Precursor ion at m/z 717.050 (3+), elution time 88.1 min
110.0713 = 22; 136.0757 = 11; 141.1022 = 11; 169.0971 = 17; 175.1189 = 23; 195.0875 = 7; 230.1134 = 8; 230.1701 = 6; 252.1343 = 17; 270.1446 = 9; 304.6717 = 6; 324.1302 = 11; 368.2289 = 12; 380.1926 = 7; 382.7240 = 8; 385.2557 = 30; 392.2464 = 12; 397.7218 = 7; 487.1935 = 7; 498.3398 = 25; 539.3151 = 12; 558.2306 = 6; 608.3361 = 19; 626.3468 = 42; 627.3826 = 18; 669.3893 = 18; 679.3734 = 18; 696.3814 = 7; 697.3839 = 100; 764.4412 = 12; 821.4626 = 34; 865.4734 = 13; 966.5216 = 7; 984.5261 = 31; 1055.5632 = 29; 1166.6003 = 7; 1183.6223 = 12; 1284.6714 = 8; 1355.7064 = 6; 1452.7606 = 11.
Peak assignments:
| m/z | ion |
|---|---|
| 175.12 | y1 |
| 385.26 | y3 |
| 498.34 | y4 |
| 627.38 | y5 |
| 764.44 | y6 |
| 382.72 | y6++ |
| 821.46 | y7 |
| 984.53 | y8 |
| 1055.56 | y9 |
| 1183.62 | y10 |
| 1284.67 | y11 |
| 1355.71 | y12 |
| 1452.76 | y13 |
| 392.25 | b1 |
| 539.32 | b2 |
| 626.35 | b3 |
| 697.38 | b4 |
| 865.47 | b6 |
| 966.52 | b7 |
| 368.23 | y3-NH3 |
| 1166.60 | y10-NH3 |
| 608.34 | b3-H2O |
| 679.37 | b4-H2O |
| 669.39 | a4 |
| 141.10 | int AP-CO |
| 169.10 | int AP |
| 195.09 | int GH |
| 230.11 | int TQ |
| 252.13 | int PAT-H2O |
| 270.14 | int PAT |
| 324.13 | int GHE |
| 380.19 | int HEI |
| 487.19 | int YGHE |
| 110.07 | imm H |
| 136.08 | imm Y |
Putative peptide: (+304.21)-SFSAPATQAYGHEIPLR
Est. probability: 0.99
Lower-ranked matches: n/a
PTMs: a TMTpro tag on the N-terminus
Molecular formula: C91[13C]7H150N24[15N]2O28
Calculated monoisotopic mass: 2148.1288 Da
Share of listed intensity explained: 95%
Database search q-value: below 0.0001

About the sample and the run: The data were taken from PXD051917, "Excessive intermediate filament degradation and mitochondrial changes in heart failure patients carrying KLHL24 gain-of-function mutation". The sample was taken from Homo sapiens. Proteins were cut into peptides with trypsin. Spectra were acquired by HCD fragmentation; the instrument was Orbitrap Exploris 480.